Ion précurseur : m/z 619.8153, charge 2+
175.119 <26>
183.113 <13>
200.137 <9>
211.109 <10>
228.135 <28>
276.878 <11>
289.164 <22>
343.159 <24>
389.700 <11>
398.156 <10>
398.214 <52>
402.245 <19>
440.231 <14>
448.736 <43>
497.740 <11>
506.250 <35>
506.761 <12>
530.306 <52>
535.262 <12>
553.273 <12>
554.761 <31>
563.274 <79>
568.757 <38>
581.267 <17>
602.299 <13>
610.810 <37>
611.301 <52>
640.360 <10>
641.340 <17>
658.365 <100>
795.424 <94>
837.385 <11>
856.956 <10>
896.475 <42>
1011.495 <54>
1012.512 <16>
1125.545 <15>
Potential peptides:
1. LNDTHQQLNR, confident
PTMs: none | Monoisotopic mass: 1237.6163 Da | Error: -0.2 ppm | Source protein: Uncharacterized protein (RvY_04649, A0A1D1UZ04) | Position in protein: 397-406 | Measured neutral mass: 1237.616 Da | Cleavage: one end was not made by the enzyme | Residues whose order the peaks leave open: none
Fragment matches: y1 (175.119), y2 (289.164), y3 (402.245), y4 (530.306), y5 (658.365), y6 (795.424), y6 2+ (398.214), y7 (896.475), y7 2+ (448.736), y8 (1011.495), y8 2+ (506.250), y9 (1125.545), y9 2+ (563.274), b2 (228.135), b3 (343.159), b5 (581.267), b7 (837.385), y5-NH3 (641.340), y6-NH3 2+ (389.700), y7-NH3 2+ (440.231), y8-NH3 2+ (497.740), y9-NH3 2+ (554.761), b2-NH3 (211.109), a2 (200.137), a5 (553.273), prec-H2O 2+ (610.810), prec-NH3 2+ (611.301)

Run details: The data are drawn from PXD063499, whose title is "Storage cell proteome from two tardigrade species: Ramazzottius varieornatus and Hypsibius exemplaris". The study's record names Ramazzottius varieornatus and Hypsibius exemplaris. Experimental condition: material: storage cells; treatment: starved 48 h. The protease here was trypsin. Run on Orbitrap Exploris 480, fragmented with HCD.